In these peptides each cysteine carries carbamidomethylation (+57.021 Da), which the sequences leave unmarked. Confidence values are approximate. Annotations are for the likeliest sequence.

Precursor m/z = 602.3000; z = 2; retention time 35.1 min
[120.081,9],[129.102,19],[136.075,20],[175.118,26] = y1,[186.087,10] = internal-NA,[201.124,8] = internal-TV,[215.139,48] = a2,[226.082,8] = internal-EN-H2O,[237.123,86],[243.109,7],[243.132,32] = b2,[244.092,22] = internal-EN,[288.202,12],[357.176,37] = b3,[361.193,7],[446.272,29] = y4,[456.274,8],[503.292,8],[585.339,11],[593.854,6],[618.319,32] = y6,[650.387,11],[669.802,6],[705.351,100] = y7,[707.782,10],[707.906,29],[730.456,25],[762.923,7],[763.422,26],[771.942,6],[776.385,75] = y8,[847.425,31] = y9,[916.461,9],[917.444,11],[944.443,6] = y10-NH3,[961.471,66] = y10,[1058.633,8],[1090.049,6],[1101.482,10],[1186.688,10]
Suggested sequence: LENAASGDATVR
Posterior probability: 99%
Competing matches: -
Error: -3.1 ppm
Backbone bonds with an ion: 7 of 11
Protein match: Regulation of nuclear pre-mRNA domain-containing protein 1B (RPRD1B, Q9NQG5)
Species: Homo sapiens

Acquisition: Origin (species): Homo sapiens. The method of fragmentation was HCD.